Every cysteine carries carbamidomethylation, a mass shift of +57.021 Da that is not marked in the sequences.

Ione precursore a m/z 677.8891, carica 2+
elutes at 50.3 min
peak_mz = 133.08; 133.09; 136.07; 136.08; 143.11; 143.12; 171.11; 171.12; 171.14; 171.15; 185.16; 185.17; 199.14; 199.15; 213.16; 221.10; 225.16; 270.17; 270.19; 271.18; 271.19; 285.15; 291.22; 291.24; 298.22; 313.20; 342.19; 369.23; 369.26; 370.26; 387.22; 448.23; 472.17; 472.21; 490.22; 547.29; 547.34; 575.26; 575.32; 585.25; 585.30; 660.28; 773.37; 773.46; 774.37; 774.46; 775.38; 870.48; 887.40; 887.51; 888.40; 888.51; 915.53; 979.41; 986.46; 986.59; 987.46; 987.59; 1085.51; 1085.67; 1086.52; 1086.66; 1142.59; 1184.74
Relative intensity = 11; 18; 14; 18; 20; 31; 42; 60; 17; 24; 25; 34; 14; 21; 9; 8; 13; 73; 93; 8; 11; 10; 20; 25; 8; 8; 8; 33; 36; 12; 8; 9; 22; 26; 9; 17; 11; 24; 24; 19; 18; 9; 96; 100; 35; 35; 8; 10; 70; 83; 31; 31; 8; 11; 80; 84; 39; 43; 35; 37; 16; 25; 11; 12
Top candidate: AVVVVNPEVSSVR (99%)
Modified residues: none
Precursor error: +1.5 ppm
Cleavages seen: 7 of 12
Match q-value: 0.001
Order not shown by the fragments: A1-V2, P7-E8, S10-R13
What each peak is: a2 143.12, b2 171.12, b3 270.19, b4 369.26, b4 isotope 370.26, y7++ 387.22, y4 448.23, y5 547.29, y7 773.46, y7 isotope 774.37, y8-NH3 870.48, y8 887.51, y8 isotope 888.40, y9 986.59, y9 isotope 987.46, y10 1085.67, y10 isotope 1086.52, y11 1184.74

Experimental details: The enzyme used for digestion was trypsin. Acquisition was done on Orbitrap Fusion Lumos. Fragment masses are of low resolution, good to about 0.5 m/z.